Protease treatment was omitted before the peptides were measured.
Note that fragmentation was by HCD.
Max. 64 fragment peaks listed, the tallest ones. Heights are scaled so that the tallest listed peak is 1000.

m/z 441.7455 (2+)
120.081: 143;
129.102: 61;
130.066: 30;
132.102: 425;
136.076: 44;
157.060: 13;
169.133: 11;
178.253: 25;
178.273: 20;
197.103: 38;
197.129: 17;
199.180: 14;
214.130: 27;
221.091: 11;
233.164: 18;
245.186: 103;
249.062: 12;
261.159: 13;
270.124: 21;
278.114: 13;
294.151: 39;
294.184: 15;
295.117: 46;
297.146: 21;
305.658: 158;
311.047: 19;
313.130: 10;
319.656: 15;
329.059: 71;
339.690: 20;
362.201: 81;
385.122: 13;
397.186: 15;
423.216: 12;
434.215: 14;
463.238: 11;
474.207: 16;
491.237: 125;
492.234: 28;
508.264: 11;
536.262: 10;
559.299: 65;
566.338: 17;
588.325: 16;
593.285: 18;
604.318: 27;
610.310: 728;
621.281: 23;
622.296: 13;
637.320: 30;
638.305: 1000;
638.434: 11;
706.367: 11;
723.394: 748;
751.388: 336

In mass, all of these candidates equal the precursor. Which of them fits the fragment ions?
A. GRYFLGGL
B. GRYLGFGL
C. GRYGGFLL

C (GRYGGFLL).

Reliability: 99%
Fragment matches: 120.081 (immonium F), 132.102 (y1+), 136.076 (immonium Y), 197.103 (b2-NH3+), 214.130 (b2+), 221.091 (int. YG), 233.164 (int. FL-CO), 245.186 (y2+), 261.159 (int. FL), 278.114 (int. YGG), 319.656 (b6++), 434.215 (b4+), 463.238 (a5+), 474.207 (b5-NH3+), 491.237 (b5+), 610.310 (a6+), 621.281 (b6-NH3+), 638.305 (b6+), 723.394 (a7+), 751.388 (b7+)